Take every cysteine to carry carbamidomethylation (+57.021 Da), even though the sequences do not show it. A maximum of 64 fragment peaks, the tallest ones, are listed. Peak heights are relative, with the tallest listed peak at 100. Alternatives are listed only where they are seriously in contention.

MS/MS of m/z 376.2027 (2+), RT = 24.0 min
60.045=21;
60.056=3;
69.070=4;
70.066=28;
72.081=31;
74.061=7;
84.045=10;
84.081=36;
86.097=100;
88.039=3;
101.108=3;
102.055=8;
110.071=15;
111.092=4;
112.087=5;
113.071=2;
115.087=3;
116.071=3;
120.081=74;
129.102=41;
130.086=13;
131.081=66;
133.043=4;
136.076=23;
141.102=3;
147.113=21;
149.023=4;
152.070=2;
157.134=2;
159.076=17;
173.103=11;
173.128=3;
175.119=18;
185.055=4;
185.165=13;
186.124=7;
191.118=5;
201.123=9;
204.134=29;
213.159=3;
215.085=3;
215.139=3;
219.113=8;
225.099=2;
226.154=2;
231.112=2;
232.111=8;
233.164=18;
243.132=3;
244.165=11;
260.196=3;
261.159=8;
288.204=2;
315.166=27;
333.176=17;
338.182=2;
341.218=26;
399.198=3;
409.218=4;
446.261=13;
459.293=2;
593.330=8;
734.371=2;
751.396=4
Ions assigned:
147.113: y1 +K
204.134: y2 +G
333.176: y3 +E
446.261: y4 +L
593.330: y5 +F
159.076: b2 +SA
129.102: y1-H2O
130.086: y1-NH3
186.124: y2-H2O
315.166: y3-H2O
60.045: a1
131.081: a2
751.396: precursor
191.118: int(AF-CO)
215.139: int(LE-CO)
219.113: int(AF)
233.164: int(FL-CO)
243.132: int(LE)
261.159: int(FL)
84.045: E-H2O immonium
84.081: K-NH3 immonium
86.097: L/I immonium
101.108: K immonium
102.055: E immonium
120.081: F immonium
Assignment: SAFLEGK, probability 0.99
Modified residues: none
Molecular formula: C34H54N8O11
Theoretical neutral mass: 750.3912 Da
Intensity explained: 67%
Backbone bonds with an ion: 5 of 6
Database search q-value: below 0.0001
Order not shown by the fragments: S1-A2

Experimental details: Organism(s): Schistosoma mansoni. The sample: material: male head; time: adult, 45 days after mouse infection; sex: male. Protease for the digest: trypsin.